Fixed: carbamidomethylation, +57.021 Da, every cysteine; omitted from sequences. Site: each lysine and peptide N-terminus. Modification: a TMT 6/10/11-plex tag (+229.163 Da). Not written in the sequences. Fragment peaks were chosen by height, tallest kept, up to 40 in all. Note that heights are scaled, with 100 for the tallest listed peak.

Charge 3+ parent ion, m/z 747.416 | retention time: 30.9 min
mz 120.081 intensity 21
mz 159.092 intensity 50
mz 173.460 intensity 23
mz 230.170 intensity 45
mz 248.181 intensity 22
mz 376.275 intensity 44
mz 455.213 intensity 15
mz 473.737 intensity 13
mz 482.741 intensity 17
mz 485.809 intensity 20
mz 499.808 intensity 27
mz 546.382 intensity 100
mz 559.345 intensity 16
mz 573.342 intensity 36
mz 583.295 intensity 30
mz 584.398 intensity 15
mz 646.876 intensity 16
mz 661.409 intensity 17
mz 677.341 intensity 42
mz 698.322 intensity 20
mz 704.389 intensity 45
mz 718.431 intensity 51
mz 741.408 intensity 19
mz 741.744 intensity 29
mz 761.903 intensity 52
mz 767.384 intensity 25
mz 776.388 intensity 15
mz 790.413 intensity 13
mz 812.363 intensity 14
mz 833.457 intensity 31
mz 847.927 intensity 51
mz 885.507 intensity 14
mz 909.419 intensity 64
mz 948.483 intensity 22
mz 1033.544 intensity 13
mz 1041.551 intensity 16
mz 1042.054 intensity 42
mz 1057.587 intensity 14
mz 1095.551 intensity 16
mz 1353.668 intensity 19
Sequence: TKYFFFDDGN(+0.98)GLK
How sure: 99%
Modified residues: deamidation on N10 | Elemental formula: C98[13C]12H161N18[15N]3O28 | Matched intensity: 55% | Backbone bonds with an ion: 8 of 12 | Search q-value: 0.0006
Annotated peaks:
mz 120.081 intensity 21 "F immonium"
mz 159.092 intensity 50 "?"
mz 173.460 intensity 23 "?"
mz 230.170 intensity 45 "intact tag"
mz 248.181 intensity 22 "?"
mz 376.275 intensity 44 "y1"
mz 455.213 intensity 15 "?"
mz 473.737 intensity 13 "?"
mz 482.741 intensity 17 "?"
mz 485.809 intensity 20 "?"
mz 499.808 intensity 27 "b4^2"
mz 546.382 intensity 100 "y3"
mz 559.345 intensity 16 "?"
mz 573.342 intensity 36 "b5^2"
mz 583.295 intensity 30 "?"
mz 584.398 intensity 15 "?"
mz 646.876 intensity 16 "b6^2"
mz 661.409 intensity 17 "y4"
mz 677.341 intensity 42 "?"
mz 698.322 intensity 20 "?"
mz 704.389 intensity 45 "b7^2"
mz 718.431 intensity 51 "y5"
mz 741.408 intensity 19 "parent-18^3"
mz 741.744 intensity 29 "parent-17^3"
mz 761.903 intensity 52 "b8^2"
mz 767.384 intensity 25 "?"
mz 776.388 intensity 15 "?"
mz 790.413 intensity 13 "b9^2"
mz 812.363 intensity 14 "?"
mz 833.457 intensity 31 "y6"
mz 847.927 intensity 51 "b10^2"
mz 885.507 intensity 14 "?"
mz 909.419 intensity 64 "?"
mz 948.483 intensity 22 "y7"
mz 1033.544 intensity 13 "?"
mz 1041.551 intensity 16 "?"
mz 1042.054 intensity 42 "?"
mz 1057.587 intensity 14 "?"
mz 1095.551 intensity 16 "y8"
mz 1353.668 intensity 19 "?"

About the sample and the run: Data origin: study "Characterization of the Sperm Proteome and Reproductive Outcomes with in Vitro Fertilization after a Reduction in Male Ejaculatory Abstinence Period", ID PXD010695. The sample under study is from Homo sapiens. Experimental condition: material: sperm from semen; clinical group: normal. Proteins were digested with trypsin. Fragmentation by HCD; spectra measured on Orbitrap Fusion.